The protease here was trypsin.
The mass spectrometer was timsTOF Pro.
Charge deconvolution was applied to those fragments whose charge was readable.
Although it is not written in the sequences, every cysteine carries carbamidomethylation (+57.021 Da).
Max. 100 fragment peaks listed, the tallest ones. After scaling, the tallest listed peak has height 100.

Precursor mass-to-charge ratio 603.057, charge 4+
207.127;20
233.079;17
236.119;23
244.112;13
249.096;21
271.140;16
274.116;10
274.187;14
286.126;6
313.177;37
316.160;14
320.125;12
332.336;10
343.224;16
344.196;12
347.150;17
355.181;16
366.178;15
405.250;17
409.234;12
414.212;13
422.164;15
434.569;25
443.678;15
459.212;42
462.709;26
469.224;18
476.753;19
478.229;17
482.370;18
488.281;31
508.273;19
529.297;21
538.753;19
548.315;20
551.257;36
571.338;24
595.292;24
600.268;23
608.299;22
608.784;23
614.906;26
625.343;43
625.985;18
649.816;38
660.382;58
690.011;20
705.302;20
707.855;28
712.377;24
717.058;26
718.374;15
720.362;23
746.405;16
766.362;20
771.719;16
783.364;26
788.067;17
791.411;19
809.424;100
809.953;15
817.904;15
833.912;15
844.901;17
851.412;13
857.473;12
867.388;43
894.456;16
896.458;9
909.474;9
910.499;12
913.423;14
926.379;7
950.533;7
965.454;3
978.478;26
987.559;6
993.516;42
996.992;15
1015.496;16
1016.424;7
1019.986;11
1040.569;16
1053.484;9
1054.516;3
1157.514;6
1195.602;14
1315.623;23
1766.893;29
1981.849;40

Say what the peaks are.
mz,ion
274.187,y2
488.281,y4
625.343,y5
313.177,y5^2
712.377,y6
809.424,y7
1195.602,y10
1766.893,y15
867.388,b7
551.257,b9^2
1315.623,b11
707.855,b12^2
791.411,y7-18
978.478,y8-17
459.212,int. HSHP
548.315,int. PHITV

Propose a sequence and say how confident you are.
  VGWYHSHPHITVWPSHVDVR (prob. 99%)

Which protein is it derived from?
Lys-63-specific deubiquitinase BRCC36-like (Brcc3dc, Q7M757), residues 118 to 137 (shared; other genes: 1).

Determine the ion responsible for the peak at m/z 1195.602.
mz=1195.602; ion=y10; description=the last 10 residues (TVWPSHVDVR), charge 1+